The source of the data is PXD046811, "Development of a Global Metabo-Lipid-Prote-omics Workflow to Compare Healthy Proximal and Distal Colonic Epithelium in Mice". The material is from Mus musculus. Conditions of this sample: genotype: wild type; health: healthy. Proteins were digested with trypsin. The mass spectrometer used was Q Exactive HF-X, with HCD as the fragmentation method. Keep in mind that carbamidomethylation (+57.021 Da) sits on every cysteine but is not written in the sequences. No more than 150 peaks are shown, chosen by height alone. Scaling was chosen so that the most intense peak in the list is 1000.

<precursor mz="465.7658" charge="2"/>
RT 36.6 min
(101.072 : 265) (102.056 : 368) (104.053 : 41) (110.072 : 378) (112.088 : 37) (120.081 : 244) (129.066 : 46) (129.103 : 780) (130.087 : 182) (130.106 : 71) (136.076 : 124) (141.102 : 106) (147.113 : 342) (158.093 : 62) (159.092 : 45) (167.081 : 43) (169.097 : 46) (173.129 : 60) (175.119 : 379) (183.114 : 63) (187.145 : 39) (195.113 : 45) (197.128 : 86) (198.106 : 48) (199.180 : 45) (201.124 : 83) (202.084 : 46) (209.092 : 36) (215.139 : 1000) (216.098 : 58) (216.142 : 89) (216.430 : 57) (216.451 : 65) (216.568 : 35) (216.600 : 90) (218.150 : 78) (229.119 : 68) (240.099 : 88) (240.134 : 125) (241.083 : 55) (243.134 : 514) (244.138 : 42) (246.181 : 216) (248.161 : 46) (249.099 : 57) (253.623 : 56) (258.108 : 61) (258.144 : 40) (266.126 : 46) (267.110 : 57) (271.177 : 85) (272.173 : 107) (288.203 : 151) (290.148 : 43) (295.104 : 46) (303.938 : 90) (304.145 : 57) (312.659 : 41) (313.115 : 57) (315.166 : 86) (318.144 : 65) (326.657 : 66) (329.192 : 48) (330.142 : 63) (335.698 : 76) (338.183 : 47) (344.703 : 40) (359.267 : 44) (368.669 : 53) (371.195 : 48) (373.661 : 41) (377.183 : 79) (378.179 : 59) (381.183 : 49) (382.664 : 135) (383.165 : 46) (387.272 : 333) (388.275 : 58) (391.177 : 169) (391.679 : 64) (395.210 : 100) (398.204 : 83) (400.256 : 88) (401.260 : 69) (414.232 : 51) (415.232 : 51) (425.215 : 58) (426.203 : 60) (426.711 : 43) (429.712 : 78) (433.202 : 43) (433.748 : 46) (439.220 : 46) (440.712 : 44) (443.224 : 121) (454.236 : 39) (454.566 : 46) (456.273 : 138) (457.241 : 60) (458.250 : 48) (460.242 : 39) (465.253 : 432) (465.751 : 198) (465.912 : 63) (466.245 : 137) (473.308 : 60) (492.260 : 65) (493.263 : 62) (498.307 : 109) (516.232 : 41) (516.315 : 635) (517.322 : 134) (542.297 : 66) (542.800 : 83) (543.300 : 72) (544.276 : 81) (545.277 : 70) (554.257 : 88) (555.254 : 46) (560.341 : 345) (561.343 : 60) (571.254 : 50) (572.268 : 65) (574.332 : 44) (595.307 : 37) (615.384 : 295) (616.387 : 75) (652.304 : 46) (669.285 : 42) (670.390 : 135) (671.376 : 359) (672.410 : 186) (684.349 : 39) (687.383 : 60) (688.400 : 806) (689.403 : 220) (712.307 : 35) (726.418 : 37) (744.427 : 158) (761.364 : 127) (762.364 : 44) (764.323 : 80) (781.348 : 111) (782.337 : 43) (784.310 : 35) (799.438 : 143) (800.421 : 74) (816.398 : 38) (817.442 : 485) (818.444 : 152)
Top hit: LEQSNIVK, secure
Formula: C40H71N11O14 | Backbone bonds with an ion: 7 of 7 | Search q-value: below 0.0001 | From protein: Peptidyl-prolyl cis-trans isomerase FKBP4 (Fkbp4, P30416) | Residues: 267-274 | Order not fixed by the main ion series: none
Matched peaks: immonium Q 101.072 | immonium E 102.056 | y1-H2O 129.103 | y1-NH3 130.087 | y1-H2O isotope 130.106 | y1 147.113 | a2 215.139 | a2 isotope 216.142 | b2 243.134 | b2 isotope 244.138 | y2 246.181 | int SNI 315.166 | int QSN 330.142 | y6-H2O^2+ 335.698 | y6^2+ 344.703 | y3 359.267 | b3 371.195 | int SNIV 414.232 | int QSNI 443.224 | y4 473.308 | a5 544.276 | b5-H2O 554.257 | y5 560.341 | y5 isotope 561.343 | b5 572.268 | y6-H2O 670.390 | y6-NH3 671.376 | y6 688.400 | y6 isotope 689.403 | y7-H2O 799.438 | y7-NH3 800.421 | y7 817.442 | y7 isotope 818.444
Probable co-eluting peptide: KEHQEEVEVLR (3+), giving y1 175.119 | b2 258.144 | y2 288.203 | y3 387.272 | y4 516.315 | y5 615.384 | b5 652.304 | y6 744.427 | b6 781.348